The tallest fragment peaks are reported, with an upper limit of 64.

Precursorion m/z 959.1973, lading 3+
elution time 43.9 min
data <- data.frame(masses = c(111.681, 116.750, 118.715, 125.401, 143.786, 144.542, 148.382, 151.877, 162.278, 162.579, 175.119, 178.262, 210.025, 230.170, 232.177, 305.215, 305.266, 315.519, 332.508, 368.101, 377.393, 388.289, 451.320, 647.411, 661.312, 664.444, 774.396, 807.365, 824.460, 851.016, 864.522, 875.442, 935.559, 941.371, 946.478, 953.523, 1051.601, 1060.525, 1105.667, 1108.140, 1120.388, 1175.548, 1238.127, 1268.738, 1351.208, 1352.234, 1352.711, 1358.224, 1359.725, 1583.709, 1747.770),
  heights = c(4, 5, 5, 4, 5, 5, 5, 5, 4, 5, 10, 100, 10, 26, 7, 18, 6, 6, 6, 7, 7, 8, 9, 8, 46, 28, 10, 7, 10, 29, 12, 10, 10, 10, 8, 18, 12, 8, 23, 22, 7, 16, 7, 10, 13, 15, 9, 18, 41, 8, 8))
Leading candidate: (+304.21)-D(-18.01)GSDITANDK(+304.21)YGLAAEGK(+304.21)R
Chance of being right: 0.35
Runners-up: (+304.21)-DGSD(-18.01)ITANDK(+304.21)YGLAAEGK(+304.21)R 0.35; (+304.21)-DGS(-18.01)DITANDK(+304.21)YGLAAEGK(+304.21)R 0.20
The site of the modification is ambiguous.
Organism: Mus musculus | Precursor neutral mass: 2874.570 Da
Fragment assignments (top candidate): 175.12 (y1) | 305.22 (tag ion) | 647.41 (y3-NH3) | 661.31 (b4) | 664.44 (y3) | 774.40 (b5) | 851.02 (y10 2+) | 864.52 (y5) | 875.44 (b6) | 935.56 (y6) | 946.48 (b7) | 953.52 (prec-NH3 3+) | 1051.60 (y14 2+) | 1060.53 (b8) | 1105.67 (y8) | 1108.14 (y15 2+) | 1175.55 (b9) | 1268.74 (y9)

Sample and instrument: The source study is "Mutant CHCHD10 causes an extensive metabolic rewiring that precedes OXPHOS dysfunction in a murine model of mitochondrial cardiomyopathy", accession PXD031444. Taxon: Mus musculus. Conditions of this sample: material: heart. Proteolysis: trypsin. Fragmentation: HCD; instrument: Orbitrap Fusion Lumos.